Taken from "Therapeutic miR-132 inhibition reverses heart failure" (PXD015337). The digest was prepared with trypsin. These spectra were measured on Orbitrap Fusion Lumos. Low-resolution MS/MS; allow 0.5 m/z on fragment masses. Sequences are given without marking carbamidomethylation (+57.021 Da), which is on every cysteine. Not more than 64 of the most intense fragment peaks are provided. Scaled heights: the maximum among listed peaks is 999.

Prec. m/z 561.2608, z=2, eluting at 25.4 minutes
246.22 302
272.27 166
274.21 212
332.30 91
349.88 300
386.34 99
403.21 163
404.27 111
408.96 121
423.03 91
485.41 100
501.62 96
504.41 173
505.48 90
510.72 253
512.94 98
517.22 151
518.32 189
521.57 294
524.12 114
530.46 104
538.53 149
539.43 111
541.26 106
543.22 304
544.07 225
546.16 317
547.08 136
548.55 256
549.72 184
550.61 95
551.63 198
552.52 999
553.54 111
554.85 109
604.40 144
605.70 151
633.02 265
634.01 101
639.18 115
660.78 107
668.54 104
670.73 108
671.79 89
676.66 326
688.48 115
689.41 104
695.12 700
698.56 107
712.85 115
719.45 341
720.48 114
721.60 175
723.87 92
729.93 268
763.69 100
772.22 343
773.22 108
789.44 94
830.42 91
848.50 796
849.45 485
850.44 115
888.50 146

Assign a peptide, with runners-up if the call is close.
CLEDSLEQK
Probability correct: 0.99
Not ruled out: none in contention

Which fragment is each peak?
| m/z | ion |
|---|---|
| 552.52 | parent-18^2 |
| 848.50 | y7 |
| 849.45 | y7 iso1 |
| 719.45 | y6 |
| 246.22 | a2 |
| 274.21 | b2 |
| 518.32 | b4 |
| 403.21 | b3 |
| 604.40 | y5 |
| 720.48 | y6 iso1 |
| 404.27 | y3 |

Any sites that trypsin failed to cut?
Missed sites: 0.

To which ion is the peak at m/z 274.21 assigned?
It is b2 at m/z 274.21: the first 2 residues (CL), charge 1+.

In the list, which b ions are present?
b2, b3 and b4.

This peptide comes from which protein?
Reticulon-4 (Rtn4, Q9JK11), residues 403 to 411.